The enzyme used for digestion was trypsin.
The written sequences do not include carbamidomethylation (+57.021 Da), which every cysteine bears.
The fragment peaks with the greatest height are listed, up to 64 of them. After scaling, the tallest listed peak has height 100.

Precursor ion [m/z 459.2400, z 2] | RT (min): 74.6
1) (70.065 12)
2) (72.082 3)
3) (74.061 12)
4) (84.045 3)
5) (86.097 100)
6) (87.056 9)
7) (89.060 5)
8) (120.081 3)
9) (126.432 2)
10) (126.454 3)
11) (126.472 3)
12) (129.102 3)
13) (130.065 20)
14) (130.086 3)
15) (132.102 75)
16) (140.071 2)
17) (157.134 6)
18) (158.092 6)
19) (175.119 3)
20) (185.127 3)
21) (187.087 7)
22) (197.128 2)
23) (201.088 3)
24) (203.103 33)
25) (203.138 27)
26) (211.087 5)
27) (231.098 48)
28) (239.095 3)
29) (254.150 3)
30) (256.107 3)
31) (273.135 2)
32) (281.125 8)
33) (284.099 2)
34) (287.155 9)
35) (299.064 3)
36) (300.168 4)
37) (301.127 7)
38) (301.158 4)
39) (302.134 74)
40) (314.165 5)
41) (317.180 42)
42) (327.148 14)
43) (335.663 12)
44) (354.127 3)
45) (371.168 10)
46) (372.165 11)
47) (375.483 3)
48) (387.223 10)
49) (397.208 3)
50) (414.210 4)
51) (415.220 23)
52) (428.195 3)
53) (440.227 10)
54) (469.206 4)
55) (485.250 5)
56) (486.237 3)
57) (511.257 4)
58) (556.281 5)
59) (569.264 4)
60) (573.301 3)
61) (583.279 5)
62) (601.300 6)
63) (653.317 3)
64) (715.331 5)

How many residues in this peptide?
Number of residues: 8.

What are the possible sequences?
  TEALWNAL (prob. 99%)

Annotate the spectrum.
74.061 a1
84.045 immonium E-H2O
86.097 immonium L/I
87.056 immonium N
132.102 y1
185.127 y2-H2O
201.088 EA internal
203.103 a2
203.138 y2
231.098 b2
273.135 WN-CO internal
301.127 WN internal
302.134 b3
317.180 y3
372.165 WNA internal
387.223 a4
397.208 b4-H2O
414.210 LWN internal
415.220 b4
485.250 y4-H2O
486.237 y4-NH3
573.301 a5
583.279 b5-H2O
601.300 b5
715.331 b6

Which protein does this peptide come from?
Leukotriene A-4 hydrolase homolog (SMACR_09169, A0A8S9A0X3), residues 579 to 586.

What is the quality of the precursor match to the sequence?
Calculated m/z 459.2400 implies an error of 0.0 ppm.

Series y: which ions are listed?
y1, y2 and y3.